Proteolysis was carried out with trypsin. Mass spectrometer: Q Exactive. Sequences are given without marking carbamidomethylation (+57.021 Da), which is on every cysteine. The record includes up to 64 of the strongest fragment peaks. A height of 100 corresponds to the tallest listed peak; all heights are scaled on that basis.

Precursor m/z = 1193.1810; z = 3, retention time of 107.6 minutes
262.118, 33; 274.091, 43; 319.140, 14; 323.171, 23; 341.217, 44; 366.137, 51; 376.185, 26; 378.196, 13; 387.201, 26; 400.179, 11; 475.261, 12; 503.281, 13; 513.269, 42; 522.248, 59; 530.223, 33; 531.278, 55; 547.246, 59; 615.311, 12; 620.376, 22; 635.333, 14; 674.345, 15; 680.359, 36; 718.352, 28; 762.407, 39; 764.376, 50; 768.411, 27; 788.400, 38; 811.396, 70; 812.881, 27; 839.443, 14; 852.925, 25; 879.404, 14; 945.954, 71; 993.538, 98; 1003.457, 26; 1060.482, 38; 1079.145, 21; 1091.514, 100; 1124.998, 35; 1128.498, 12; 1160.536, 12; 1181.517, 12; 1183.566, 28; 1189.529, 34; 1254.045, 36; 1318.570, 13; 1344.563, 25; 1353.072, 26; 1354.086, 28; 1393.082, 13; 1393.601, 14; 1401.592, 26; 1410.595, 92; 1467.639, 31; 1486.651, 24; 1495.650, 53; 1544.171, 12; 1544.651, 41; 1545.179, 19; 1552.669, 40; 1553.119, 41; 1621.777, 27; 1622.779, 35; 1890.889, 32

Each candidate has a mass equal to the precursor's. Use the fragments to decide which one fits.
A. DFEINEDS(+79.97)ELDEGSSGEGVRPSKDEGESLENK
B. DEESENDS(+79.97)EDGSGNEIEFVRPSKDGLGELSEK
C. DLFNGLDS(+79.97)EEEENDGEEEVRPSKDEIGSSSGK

Option C.

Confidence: probable, 90%
Fragment ions: {"internal FN": 262.12, "internal FNG": 319.14, "b(3)+": 376.19, "y(4)+": 378.20, "internal NGLD": 400.18, "y(6)+": 522.25, "b(5)-NH3+": 530.22, "b(5)+": 547.25, "y(7)+": 635.33, "y(13)++": 674.35, "y(8)+": 764.38, "y(15)++": 788.40, "y(16)++": 852.93, "y(9)+": 879.40, "y(18)++": 945.95, "y(19)++": 1003.46, "y(20)++": 1060.48, "y(21)++": 1125.00, "y(22)++": 1189.53, "y(23)++": 1254.05, "y(24)++": 1318.57, "y(25)-H3PO4++": 1353.07, "y(25)-H2O++": 1393.08, "y(26)-H3PO4++": 1410.60, "y(28)-H3PO4++": 1495.65, "y(28)++": 1544.65, "y(29)-H3PO4++": 1552.67, "y(18)+": 1890.89}